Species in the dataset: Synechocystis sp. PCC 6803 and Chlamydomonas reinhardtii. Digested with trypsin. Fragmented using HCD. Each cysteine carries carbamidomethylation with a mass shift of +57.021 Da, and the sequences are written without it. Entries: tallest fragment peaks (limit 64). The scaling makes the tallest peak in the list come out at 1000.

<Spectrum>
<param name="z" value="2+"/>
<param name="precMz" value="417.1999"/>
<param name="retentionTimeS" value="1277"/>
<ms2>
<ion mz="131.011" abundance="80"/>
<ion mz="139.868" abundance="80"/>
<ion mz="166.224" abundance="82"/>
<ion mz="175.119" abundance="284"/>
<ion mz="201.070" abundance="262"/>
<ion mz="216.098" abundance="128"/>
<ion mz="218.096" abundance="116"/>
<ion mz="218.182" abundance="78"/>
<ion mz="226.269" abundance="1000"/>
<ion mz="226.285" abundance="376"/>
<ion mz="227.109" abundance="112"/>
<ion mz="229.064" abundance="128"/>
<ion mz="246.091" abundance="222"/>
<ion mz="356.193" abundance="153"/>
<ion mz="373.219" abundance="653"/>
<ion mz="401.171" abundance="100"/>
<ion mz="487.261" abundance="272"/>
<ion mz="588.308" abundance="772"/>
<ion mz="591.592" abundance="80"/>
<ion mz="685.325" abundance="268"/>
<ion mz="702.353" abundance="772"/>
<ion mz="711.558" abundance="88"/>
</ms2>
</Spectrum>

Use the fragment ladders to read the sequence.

Converting the precursor at m/z 417.1999 (2+) to neutral mass gives 832.385 Da.

Take water plus a proton (19.018) as the start and read the y series from the C-terminus:
y1 175.119: +156.101 = R
y3 373.219: +198.100 = maybe P + T; order not shown
y4 487.261: +114.042 = N
y5 588.308: +101.047 = T
y6 702.353: +114.045 = N
Step from the last y ion to MH+: 131.04 = M

Result: MNTN<gap 198.100>R, incomplete where a mass is shown.

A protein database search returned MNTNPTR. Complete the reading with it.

- PT: calculated 198.100, observed 198.100
Peptide mass: 832.386 Da (calculated).

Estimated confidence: 99%
Annotation:
175.12  y1
216.10  internal NT
218.10  a2
229.06  b2-NH3
246.09  b2
356.19  y3-NH3
373.22  y3
487.26  y4
588.31  y5
685.33  y6-NH3
702.35  y6